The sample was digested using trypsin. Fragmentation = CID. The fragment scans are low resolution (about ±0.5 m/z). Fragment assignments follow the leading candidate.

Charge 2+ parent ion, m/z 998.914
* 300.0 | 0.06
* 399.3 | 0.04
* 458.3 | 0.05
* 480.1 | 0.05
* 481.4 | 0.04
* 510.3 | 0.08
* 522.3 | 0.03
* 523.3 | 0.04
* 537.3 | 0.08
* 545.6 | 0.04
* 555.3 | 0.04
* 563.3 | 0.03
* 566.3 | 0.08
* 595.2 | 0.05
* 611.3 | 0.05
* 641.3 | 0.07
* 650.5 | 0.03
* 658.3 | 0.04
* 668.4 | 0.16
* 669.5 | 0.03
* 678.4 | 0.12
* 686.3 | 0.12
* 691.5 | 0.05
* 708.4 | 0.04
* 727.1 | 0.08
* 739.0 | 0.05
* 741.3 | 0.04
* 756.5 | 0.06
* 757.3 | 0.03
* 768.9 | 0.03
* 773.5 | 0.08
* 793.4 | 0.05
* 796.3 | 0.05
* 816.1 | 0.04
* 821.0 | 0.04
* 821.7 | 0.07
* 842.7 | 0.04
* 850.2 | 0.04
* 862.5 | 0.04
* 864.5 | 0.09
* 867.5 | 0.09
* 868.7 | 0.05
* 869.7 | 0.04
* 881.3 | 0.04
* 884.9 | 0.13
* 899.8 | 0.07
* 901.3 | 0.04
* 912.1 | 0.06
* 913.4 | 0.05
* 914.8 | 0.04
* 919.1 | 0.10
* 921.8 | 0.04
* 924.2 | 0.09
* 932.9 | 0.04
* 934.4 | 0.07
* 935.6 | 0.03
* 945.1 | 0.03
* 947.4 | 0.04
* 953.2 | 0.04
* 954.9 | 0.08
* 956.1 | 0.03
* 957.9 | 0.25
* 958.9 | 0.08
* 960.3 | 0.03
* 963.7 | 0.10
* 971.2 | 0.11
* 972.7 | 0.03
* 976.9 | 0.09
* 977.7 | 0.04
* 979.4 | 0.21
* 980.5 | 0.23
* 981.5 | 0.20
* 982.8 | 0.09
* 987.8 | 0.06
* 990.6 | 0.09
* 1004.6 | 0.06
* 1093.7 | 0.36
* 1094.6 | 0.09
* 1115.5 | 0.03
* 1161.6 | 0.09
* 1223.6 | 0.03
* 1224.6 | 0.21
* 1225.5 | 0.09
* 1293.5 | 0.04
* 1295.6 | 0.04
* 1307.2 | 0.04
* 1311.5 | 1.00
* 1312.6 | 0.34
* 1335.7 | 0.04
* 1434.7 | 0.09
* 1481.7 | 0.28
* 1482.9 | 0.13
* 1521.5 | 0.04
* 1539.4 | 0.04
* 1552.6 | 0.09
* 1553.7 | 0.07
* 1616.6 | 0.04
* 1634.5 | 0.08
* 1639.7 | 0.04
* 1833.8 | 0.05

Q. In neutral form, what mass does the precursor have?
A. 1995.813 Da, from (m/z − 1.00728) × 2.

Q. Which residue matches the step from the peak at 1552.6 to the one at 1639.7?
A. The gap equals 87.1 and corresponds to serine (S), which has a residue mass of 87.0.

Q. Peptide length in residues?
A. A total of 19 residues.

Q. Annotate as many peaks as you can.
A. 555.3: b6-H2O, 563.3: y5, 658.3: a7, 668.4: b7-H2O, 669.5: b7-H2O M+1, 678.4: y6, 686.3: b7, 741.3: y14 2+, 773.5: b8, 793.4: y7, 864.5: y8, 884.9: y17 2+, 979.4: y9, 1093.7: y10, 1094.6: y10 M+1, 1115.5: b11-H2O, 1224.6: y11, 1225.5: y11 M+1, 1293.5: y12-H2O, 1311.5: y12, 1312.6: y12 M+1, 1434.7: b14, 1481.7: y14, 1482.9: y14 M+1, 1552.6: y15, 1553.7: y15 M+1, 1616.6: b16-H2O, 1634.5: b16, 1639.7: y16, 1833.8: b18-NH3

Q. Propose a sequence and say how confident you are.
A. EVESAGLSMNDADDEASEK
Posterior probability: 99%

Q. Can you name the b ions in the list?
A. b7, b8, b14 and b16.

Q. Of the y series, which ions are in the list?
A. y5, y6, y7, y8, y9, y10, y11, y12, y14, y15, y16 and y17.

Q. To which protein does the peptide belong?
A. Na+/melibiose symporter (SAMN02745229_00953, A0A1M5W8T6, Butyrivibrio fibrisolvens), residues 211 to 229.

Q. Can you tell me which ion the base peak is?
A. Peak at m/z 1311.5, assigned y12: the last 12 residues (SMNDADDEASEK), charge 1+.